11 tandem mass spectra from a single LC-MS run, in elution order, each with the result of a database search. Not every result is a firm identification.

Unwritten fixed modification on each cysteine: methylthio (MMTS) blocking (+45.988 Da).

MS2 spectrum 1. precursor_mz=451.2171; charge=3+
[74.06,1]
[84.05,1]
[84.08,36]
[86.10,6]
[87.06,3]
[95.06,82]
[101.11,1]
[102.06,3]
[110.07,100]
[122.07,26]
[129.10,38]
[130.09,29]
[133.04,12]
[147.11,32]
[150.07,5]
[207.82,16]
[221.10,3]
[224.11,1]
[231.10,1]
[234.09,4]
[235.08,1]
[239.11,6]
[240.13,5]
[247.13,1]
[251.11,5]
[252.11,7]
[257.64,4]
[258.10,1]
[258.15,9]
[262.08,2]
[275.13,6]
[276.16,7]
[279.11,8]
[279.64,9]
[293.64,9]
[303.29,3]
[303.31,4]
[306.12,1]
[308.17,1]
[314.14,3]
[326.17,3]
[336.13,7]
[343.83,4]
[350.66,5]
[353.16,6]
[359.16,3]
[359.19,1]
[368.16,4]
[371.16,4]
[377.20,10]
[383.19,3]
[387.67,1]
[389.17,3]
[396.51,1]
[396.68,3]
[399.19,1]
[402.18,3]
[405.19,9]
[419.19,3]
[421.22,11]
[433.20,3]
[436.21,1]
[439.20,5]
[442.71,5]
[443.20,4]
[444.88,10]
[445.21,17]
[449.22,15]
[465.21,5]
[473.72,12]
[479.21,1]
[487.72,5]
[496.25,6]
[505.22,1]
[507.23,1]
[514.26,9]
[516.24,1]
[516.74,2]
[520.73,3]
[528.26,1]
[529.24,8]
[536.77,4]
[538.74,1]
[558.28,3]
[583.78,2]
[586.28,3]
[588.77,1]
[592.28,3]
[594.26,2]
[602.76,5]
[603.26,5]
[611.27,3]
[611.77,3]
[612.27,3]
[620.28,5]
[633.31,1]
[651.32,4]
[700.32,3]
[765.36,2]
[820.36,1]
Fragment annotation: -
Rank 1: unknown

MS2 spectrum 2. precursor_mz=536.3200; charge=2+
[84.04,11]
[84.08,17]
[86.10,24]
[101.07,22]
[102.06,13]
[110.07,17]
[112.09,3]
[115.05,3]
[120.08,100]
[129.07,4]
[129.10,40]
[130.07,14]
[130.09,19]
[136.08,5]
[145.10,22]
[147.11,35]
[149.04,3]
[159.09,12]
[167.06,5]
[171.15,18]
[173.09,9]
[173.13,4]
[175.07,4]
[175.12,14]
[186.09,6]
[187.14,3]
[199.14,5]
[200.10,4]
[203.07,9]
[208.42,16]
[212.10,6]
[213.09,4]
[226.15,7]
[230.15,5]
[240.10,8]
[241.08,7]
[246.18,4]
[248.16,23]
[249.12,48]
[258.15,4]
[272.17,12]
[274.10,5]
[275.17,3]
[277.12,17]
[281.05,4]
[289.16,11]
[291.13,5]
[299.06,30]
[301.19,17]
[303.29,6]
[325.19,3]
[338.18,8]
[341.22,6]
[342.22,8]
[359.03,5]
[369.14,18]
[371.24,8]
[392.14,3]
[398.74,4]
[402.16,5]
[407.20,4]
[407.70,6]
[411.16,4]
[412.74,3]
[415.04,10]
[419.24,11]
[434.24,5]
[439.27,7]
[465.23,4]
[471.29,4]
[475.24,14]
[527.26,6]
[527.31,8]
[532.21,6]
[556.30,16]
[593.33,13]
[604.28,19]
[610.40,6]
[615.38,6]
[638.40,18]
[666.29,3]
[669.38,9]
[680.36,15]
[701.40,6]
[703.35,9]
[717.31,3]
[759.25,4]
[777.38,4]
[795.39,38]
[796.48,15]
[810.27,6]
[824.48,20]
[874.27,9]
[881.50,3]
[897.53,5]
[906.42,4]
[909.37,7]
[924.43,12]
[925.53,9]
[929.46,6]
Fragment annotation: y1 +K 147.11, y2 +T 248.16, y3 +W 434.24, y6 +PGL 701.40, b3 +LTR 371.24, b6 +PGL 638.40, b7 +W 824.48, b7^2+ 412.74, b8 +T 925.53, y1-H2O 129.10, y1-NH3 130.09, y2-H2O 230.15, a2 187.14, a6 610.40, a7 796.48, a8 897.53, p-H2O^2+ 527.31, immonium K-NH3 84.08, immonium L/I 86.10, immonium R-NH3 112.09, immonium W 159.09
Rank 1: LTRPGLWTK
How sure: 55%
Runners-up: something else - 45%
Further peaks fit a co-eluting peptide: FEDSPSYVK (2+, m/z 536.25): y2 246.18, b2 277.12, b3 392.14, y5 593.33, y6 680.36, y7 795.39, y8 924.43

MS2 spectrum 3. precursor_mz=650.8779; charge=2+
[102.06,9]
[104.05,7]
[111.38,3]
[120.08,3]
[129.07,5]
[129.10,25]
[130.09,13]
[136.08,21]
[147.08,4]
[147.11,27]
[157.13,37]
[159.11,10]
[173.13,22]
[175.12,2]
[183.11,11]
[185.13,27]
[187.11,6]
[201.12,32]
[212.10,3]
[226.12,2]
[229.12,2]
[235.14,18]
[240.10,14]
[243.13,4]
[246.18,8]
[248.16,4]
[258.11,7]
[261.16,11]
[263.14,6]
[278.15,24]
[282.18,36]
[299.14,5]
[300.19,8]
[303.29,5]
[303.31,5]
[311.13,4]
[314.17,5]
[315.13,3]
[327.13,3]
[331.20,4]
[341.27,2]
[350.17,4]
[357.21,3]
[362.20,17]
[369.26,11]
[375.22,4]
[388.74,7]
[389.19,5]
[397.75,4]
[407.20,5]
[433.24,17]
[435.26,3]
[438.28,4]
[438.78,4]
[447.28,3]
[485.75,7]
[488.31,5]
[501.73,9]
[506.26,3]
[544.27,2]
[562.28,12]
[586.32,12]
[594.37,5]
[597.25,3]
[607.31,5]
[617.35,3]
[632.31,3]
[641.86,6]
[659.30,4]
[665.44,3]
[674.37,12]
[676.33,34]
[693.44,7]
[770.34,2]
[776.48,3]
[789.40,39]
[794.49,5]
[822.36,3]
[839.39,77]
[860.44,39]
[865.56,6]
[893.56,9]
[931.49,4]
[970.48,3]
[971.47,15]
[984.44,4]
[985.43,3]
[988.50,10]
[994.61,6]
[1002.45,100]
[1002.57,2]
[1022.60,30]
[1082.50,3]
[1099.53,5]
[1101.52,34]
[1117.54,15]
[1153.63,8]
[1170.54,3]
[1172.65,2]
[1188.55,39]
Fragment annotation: y1 +K 147.11, y2 +M 278.15, y3 +E 407.20, y4 +V 506.26, y5 +T 607.31, y8 +PQV 931.49, b3 +RVI 369.26, b5 +PQ 594.37, b6 +V 693.44, b7 +T 794.49, b7^2+ 397.75, b8 +V 893.56, b8^2+ 447.28, b9 +E 1022.60, b10 +M 1153.63, y1-H2O 129.10, y1-NH3 130.09, y3-H2O 389.19, b7-H2O 776.48, b7-H2O^2+ 388.74, b8-H2O^2+ 438.28, a3 341.27, a6 665.44, a8 865.56, a9 994.61, p-NH3^2+ 641.86, immonium E 102.06, immonium M 104.05, b8-H2O^2+ 13C 438.78
Rank 1: RVIPQVTVEMK at M+1
How sure: 90%
Molecular formula: C57H102N16O16S
Cleavages seen: 7 of 10
Further peaks fit a co-eluting peptide: ISVYYNEATGGK (2+, m/z 651.32): b2 201.12, y3 261.16, b3 300.19, y4 362.20, y5 433.24, y6 562.28, y7 676.33, y8 839.39, y9 1002.45, y10 1101.52, y11 1188.55

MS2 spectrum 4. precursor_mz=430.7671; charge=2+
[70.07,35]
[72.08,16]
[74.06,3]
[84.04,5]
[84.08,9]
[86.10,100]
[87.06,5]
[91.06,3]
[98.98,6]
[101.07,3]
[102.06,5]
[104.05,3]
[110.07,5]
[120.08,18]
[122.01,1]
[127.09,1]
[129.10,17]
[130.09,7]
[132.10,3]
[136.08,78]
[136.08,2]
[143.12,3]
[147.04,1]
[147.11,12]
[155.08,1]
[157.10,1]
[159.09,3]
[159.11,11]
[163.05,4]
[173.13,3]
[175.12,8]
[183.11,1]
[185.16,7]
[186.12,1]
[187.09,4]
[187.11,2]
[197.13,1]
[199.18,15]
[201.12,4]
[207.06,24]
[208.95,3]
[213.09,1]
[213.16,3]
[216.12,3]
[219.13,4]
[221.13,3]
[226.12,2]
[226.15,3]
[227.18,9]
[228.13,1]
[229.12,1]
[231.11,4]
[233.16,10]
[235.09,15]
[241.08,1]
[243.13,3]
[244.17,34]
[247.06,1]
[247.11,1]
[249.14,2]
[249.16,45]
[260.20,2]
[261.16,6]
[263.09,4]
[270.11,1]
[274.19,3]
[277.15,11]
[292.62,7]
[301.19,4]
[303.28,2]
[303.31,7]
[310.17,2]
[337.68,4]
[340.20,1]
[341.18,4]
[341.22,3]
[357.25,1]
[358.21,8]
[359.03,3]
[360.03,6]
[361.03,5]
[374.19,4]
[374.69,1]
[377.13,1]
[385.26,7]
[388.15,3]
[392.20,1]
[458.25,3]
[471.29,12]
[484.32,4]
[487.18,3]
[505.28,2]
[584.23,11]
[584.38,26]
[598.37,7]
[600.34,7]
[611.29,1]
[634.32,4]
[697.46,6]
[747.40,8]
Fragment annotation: y1 +K 147.11, y2 +P 244.17, y3 +N 358.21, y4 +L 471.29, y5 +L 584.38, y6 +L 697.46, b2 +YL 277.15, y1-H2O 129.10, y1-NH3 130.09, y2-H2O 226.15, y3-H2O 340.20, y3-NH3 341.18, b5-NH3 600.34, a2 249.16, internal-LL-CO 199.18, internal-LL 227.18, internal-LN 228.13, internal-LLN 341.22, immonium P 70.07, immonium K-NH3 84.08, immonium L/I 86.10, immonium N 87.06, immonium Y 136.08
Rank 1: YLLLNPK
How sure: 95%
Molecular formula: C42H69N9O10
Cleavages seen: 6 of 6
Source protein: Transcription elongation regulator 1 (Tcerg1, Q8CGF7)
Taxon: Mus musculus

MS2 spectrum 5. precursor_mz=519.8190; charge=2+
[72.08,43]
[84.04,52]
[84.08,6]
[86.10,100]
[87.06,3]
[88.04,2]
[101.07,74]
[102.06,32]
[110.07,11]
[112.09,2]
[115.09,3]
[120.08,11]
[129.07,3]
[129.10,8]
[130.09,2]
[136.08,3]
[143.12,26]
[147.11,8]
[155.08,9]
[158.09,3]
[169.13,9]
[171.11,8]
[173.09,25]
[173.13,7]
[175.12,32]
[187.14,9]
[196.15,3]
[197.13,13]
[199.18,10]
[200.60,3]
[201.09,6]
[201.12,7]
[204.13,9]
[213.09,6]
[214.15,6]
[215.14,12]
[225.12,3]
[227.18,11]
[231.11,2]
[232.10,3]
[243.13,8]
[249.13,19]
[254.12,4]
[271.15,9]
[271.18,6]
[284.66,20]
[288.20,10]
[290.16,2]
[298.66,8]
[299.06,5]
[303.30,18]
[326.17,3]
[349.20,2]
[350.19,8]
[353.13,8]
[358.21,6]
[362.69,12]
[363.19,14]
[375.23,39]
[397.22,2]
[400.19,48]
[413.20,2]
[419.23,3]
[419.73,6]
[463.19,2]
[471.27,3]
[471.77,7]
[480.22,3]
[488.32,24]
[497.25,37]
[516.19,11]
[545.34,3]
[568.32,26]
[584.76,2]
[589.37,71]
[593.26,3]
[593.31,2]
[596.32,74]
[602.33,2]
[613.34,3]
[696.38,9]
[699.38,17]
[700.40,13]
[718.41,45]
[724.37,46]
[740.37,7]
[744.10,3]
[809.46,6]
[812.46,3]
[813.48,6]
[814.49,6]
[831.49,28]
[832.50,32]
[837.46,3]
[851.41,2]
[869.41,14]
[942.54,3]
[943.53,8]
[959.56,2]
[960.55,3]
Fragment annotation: y1 +R 175.12, y5 602.33, y6 +P 699.38, y6^2+ 350.19, y7 +L 812.46, b2 +LI 227.18, y1-NH3 158.09, a2 199.18, immonium V 72.08, immonium E-H2O 84.04, immonium L/I 86.10, immonium Q 101.07, immonium E 102.06, immonium R-NH3 112.09
Rank 1: LILPEAQVR
How sure: 25%
Runners-up: something else - 75%

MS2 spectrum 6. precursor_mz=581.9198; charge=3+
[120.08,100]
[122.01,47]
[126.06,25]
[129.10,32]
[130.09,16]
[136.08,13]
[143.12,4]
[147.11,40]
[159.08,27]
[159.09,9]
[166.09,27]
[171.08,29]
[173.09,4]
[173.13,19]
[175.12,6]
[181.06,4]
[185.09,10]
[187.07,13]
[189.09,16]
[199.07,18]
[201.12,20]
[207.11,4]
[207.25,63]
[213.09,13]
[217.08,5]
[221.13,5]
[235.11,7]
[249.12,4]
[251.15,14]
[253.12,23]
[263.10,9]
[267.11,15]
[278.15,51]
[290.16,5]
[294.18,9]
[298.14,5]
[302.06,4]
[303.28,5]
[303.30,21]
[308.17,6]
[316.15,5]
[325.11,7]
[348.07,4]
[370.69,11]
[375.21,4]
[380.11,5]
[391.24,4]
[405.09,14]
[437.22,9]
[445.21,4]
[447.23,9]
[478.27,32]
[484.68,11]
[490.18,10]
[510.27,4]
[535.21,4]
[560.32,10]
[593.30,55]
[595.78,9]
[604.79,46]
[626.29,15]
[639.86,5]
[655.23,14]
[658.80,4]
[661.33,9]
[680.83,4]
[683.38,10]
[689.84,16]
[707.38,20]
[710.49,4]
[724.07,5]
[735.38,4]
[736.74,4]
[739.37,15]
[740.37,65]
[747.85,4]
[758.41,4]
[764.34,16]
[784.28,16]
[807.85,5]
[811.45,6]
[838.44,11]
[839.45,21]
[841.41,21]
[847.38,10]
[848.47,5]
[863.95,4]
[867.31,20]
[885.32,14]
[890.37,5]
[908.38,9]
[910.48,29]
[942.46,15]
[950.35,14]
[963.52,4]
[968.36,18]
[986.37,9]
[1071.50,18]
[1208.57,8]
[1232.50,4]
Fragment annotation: -
Rank 1: no reliable match

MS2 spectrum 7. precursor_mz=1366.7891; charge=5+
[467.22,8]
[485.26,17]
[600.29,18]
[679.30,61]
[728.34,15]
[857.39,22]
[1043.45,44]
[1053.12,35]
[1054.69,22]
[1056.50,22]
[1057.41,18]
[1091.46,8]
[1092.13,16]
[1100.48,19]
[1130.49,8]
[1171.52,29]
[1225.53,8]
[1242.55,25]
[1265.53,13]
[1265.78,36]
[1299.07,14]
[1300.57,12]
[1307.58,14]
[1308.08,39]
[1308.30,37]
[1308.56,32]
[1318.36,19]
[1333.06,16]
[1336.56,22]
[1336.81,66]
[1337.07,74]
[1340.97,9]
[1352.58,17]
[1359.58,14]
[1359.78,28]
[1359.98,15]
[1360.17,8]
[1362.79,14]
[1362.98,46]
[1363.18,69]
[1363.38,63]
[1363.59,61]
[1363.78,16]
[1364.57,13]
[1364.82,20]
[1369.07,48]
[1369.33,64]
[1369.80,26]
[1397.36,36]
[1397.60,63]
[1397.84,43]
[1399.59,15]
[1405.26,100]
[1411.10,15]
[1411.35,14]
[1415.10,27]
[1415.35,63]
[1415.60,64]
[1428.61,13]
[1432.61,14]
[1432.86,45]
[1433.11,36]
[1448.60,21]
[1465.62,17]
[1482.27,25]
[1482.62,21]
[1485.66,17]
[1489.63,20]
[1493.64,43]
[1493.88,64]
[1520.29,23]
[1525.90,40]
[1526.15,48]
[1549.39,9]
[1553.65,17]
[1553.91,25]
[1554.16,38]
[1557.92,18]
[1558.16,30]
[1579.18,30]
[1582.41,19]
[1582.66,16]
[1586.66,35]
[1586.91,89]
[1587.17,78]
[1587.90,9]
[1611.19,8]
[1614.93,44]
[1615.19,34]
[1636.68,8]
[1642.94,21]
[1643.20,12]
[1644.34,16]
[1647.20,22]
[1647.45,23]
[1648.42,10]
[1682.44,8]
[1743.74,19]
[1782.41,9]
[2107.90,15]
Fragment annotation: -
Rank 1: no confident match

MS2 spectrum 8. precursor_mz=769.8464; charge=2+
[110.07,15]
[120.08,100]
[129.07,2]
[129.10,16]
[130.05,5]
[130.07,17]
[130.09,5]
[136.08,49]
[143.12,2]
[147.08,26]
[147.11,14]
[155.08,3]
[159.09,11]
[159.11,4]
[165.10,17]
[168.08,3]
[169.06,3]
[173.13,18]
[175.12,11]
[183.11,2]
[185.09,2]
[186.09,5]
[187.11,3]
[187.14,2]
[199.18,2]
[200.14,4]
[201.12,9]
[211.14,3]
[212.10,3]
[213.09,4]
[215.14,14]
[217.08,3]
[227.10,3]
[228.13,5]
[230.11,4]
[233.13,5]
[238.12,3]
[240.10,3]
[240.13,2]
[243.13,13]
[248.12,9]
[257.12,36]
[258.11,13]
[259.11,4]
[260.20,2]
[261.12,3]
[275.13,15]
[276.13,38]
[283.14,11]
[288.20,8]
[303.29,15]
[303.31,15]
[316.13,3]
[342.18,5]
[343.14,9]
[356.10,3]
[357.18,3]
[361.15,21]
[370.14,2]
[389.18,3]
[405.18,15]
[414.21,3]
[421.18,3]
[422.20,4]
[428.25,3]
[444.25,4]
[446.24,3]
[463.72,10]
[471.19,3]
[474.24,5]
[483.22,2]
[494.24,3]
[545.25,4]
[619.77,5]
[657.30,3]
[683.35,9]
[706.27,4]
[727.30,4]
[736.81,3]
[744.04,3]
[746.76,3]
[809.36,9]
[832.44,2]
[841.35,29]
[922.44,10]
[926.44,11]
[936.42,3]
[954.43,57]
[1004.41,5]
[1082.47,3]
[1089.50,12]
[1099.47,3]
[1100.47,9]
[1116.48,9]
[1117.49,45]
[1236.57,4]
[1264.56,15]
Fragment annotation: -
Rank 1: unknown

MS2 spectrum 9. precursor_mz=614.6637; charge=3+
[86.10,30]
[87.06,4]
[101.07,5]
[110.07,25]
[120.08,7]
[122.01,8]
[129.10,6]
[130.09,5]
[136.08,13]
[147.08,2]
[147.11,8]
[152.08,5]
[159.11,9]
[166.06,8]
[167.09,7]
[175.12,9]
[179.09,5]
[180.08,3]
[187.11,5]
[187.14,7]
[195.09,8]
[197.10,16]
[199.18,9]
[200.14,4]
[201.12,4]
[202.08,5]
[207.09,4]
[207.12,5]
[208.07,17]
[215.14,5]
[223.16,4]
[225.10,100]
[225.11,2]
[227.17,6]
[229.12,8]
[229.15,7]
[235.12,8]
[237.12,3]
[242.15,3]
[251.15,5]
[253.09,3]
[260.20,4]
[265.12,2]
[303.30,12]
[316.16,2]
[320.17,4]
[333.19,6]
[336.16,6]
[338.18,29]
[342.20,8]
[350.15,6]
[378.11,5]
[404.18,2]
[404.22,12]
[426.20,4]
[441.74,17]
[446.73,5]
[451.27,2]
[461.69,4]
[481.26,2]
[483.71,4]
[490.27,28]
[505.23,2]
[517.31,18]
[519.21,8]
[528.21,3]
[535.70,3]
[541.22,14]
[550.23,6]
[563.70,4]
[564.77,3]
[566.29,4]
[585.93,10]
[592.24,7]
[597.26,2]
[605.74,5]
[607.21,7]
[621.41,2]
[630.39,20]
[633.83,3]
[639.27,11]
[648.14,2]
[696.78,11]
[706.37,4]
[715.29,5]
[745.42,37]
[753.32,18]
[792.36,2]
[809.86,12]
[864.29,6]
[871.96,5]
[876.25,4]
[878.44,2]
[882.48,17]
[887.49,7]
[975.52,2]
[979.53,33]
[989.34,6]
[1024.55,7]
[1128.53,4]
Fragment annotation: y1 +K 147.11, y2 +I 260.20, y7 887.49, y8 +H 1024.55, y14^2+ 871.96, b2 +VS 187.11, y1-H2O 129.10, y1-NH3 130.09, y11-NH3^2+ 706.37, a2 159.11, immonium L/I 86.10, immonium N 87.06, immonium Q 101.07, immonium H 110.07, immonium Y 136.08
Rank 1: VSNLQYLHSYLTYIK
How sure: 65%
Runners-up: something else - 35%

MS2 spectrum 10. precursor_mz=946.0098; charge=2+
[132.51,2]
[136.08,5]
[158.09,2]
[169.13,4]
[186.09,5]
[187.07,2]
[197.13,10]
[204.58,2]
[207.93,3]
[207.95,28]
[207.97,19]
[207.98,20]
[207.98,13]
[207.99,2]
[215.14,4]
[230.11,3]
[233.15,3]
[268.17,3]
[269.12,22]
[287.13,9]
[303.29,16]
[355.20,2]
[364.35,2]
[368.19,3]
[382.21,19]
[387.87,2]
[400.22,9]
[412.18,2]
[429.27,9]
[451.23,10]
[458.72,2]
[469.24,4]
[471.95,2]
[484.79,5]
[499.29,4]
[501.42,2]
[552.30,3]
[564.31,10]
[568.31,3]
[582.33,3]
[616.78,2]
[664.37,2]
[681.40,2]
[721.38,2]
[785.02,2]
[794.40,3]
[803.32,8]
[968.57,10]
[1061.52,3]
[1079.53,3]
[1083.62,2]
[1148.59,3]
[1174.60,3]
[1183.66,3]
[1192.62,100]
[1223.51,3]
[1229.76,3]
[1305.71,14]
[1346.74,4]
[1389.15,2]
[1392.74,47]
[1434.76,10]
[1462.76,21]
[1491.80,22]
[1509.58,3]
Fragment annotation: -
Rank 1: unknown

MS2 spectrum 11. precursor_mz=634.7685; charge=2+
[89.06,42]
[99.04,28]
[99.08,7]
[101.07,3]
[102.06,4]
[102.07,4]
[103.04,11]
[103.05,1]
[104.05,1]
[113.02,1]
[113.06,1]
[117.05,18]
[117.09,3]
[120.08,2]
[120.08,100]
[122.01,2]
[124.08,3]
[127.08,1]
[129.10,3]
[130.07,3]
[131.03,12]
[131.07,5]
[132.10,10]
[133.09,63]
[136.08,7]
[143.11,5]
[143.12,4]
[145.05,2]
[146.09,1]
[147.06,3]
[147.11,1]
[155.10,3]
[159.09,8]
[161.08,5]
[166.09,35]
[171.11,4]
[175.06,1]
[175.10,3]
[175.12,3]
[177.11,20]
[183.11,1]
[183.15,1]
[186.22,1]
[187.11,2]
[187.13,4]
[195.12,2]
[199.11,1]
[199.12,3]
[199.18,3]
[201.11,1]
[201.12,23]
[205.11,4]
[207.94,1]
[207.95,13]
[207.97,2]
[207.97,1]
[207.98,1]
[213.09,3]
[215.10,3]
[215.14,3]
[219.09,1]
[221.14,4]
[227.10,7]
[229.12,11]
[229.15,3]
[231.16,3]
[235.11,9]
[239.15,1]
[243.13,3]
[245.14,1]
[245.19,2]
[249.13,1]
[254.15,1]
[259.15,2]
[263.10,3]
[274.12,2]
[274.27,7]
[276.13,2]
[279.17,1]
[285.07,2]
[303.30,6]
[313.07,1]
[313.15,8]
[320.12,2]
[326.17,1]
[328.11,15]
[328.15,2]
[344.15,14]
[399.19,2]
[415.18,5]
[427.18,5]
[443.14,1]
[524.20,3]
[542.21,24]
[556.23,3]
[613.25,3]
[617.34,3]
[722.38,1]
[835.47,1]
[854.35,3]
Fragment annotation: y1 +F 166.09, y2 +F 313.15, y7 854.35, b2 +DL 229.12, b3 +D 344.15, b4 +A 415.18, a2 201.12, internal-PDD 328.11, internal-PDDV 427.18, internal-PDDVD 542.21, immonium F 120.08
Rank 1: DLDAPDDVDFF
How sure: 45%
Runners-up: something else - 55%

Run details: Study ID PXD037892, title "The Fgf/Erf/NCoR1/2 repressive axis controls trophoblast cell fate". Sample source (organism): Mus musculus. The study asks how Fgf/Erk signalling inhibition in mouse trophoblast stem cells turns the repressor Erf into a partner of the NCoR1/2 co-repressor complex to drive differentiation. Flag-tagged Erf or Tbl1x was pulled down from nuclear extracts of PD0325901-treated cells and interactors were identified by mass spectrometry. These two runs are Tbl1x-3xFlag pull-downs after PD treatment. Sample details: strain: TSGFP trophoblast stem cell line; material: trophoblast stem cells; genotype: Tbl1x-3xFlag overexpression; treatment: PD0325901; dose: 3 µM; extract: anti-FLAG co-immunoprecipitation of nuclear extract, on-bead digest; method: Q Exactive HF. Protease: trypsin. Fragmented using HCD.